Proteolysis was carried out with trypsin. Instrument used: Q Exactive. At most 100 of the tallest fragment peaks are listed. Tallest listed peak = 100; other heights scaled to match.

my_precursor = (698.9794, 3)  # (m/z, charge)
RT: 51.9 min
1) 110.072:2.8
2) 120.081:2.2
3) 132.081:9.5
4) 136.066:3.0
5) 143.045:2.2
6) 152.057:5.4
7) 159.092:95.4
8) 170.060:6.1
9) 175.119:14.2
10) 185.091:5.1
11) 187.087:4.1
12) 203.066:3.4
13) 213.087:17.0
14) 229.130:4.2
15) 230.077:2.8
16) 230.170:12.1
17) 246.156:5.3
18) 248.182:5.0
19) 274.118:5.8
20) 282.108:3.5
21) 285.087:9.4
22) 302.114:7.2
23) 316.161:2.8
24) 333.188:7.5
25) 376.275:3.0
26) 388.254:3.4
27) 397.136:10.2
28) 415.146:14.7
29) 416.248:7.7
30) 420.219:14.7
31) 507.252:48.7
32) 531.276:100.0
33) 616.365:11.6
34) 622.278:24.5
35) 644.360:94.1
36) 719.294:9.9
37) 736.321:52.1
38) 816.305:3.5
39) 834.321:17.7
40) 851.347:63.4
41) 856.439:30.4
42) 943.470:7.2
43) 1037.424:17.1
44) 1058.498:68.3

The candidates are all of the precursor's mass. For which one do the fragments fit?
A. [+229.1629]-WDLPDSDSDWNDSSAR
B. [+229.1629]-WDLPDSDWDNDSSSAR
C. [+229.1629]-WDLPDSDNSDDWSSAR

Answer: B
Matched b and y ions per candidate: 11 for A, 15 for B and 11 for C.

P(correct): 99%
Fragment assignments: W immonium = 159.09, y1 = 175.12, int PD-CO = 185.09, int DS = 203.07, int PD = 213.09, y2-NH3 = 229.13, int DN = 230.08, tag ion = 230.17, y2 = 246.16, int DW-CO = 274.12, int DW = 302.11, y3-NH3 = 316.16, y3 = 333.19, a1 = 388.25, int PDSD = 415.15, b1 = 416.25, y4 = 420.22, y5 = 507.25, b2 = 531.28, a3 = 616.37, y6 = 622.28, b3 = 644.36, y7-NH3 = 719.29, y7 = 736.32, y8-NH3 = 834.32, y8 = 851.35, b5 = 856.44, b6 = 943.47, y9 = 1037.42, b7 = 1058.50